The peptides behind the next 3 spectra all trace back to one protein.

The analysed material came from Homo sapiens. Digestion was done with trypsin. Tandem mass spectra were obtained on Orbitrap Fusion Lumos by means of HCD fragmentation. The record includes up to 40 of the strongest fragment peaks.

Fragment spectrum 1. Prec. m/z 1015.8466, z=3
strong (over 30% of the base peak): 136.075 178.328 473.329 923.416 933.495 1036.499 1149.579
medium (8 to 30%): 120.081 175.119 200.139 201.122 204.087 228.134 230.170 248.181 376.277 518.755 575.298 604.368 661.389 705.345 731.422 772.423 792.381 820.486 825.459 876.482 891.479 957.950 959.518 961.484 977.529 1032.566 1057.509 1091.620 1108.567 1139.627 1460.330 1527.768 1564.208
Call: (+229.16)-SQMESMLISGYALNC(+57.02)VVGSQGMPK(+229.16) 99%
Peak identities:
- Imm-Y, 136.075
- int. LN-CO, 200.139
- int. IS, 201.122
- int. LN, 228.134
- whole tag, 230.170
- y1, 376.277
- y2, 473.329
- y3, 604.368
- y4, 661.389
- b4, 705.345
- y5-NH3, 772.423
- b5, 792.381
- y6, 876.482
- b6, 923.416
- y7, 933.495
- y8, 1032.566
- b7, 1036.499
- b8, 1149.579

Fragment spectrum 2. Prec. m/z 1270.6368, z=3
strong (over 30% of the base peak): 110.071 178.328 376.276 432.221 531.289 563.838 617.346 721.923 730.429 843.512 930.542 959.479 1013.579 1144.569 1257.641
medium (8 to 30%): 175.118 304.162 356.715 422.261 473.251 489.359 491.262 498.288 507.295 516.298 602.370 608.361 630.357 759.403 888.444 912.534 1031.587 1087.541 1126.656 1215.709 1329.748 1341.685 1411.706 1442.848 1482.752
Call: (+229.16)-ASGATILSTLANLEGEETFEAAM(+15.99)LGQAEEVVQER 99%
Peak identities:
- y1, 175.118
- y2, 304.162
- y3, 432.221
- b4-H2O, 498.288
- b4, 516.298
- y4, 531.289
- b5, 617.346
- y5, 630.357
- b6, 730.429
- y6, 759.403
- b7, 843.512
- y7, 888.444
- b8-H2O, 912.534
- b8, 930.542
- y8, 959.479
- b9-H2O, 1013.579
- b9, 1031.587
- y9, 1087.541
- b10-H2O, 1126.656
- y10, 1144.569
- b11, 1215.709
- y11, 1257.641
- b12, 1329.748
- b13, 1442.848
- y14-CH4SO, 1482.752

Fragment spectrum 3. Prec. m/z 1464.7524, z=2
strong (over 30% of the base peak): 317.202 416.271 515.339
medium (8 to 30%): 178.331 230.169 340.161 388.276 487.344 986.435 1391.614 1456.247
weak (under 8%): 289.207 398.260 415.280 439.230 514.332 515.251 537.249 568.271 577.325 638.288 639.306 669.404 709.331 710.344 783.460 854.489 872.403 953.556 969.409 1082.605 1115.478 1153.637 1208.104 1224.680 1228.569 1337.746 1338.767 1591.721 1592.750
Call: (+229.16)-SVVPGGGAVEAALSIYLENYATSMGSR 99%
Peak identities:
- whole tag, 230.169
- a1, 289.207
- b1, 317.202
- int. PGGGA, 340.161
- a2, 388.276
- b2-H2O, 398.260
- b2, 416.271
- int. PGGGAV, 439.230
- a3, 487.344
- b3, 515.339
- y5, 537.249
- y6, 638.288
- b5, 669.404
- y7, 709.331
- b7, 783.460
- b8, 854.489
- y8, 872.403
- b9, 953.556
- y9-NH3, 969.409
- y9, 986.435
- b10, 1082.605
- y10, 1115.478
- b11, 1153.637
- b12, 1224.680
- y11, 1228.569
- b13, 1337.746
- y12, 1391.614
- precursor-NH3++, 1456.247
- y14, 1591.721

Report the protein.
T-complex protein 1 subunit alpha (TCP1, P17987).

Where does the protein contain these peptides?
SQMESMLISGYALNCVVGSQGMPK (204-227), ASGATILSTLANLEGEETFEAAMLGQAEEVVQER (322-355), SVVPGGGAVEAALSIYLENYATSMGSR (407-433).

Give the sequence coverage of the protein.
85 of 556 residues; coverage 15%.